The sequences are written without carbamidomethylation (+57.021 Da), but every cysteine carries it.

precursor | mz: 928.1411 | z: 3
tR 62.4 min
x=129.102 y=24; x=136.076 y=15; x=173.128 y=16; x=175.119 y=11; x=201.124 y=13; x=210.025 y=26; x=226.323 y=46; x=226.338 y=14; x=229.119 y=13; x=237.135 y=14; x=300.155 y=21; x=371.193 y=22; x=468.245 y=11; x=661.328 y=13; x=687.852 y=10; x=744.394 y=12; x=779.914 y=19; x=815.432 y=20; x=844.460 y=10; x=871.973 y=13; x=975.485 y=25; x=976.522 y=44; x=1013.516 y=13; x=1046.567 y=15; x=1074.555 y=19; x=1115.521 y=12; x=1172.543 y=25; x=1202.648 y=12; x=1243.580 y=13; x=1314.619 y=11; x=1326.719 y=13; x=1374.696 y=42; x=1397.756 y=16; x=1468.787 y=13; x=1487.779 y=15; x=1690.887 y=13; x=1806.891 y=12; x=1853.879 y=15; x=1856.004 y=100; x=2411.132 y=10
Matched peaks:
- 976.522: b9
- 1172.543: y12
- 129.102: y1-H2O
- 1397.756: b14
- 1243.580: y13
- 1326.719: b13
- 1468.787: b15
- 1806.891: y20
- 1115.521: y11
- 1314.619: y14
- 468.245: y4
- 844.460: b8-H2O
Candidate sequences: {"TSLPQHVVNPPVGAAAAGTSGSSLDSFSK": "good, 90%"}
Modified residues: none; Elemental formula: C120H192N34O42; Error: +2.9 ppm; Explained intensity: 26%; Backbone bonds with an ion: 8 of 28; Source protein: Proline-rich transmembrane protein 3 (Prrt3, D3ZWQ0); Observed mass: 2781.401 Da; Order taken from the database: T1-N9, P10-G13, T19-D25, S26-K29

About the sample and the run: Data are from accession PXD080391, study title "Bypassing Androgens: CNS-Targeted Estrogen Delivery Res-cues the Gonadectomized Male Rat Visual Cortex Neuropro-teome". Taxonomy: Rattus norvegicus. The enzyme used for digestion was trypsin. Data acquired on Orbitrap Exploris 480.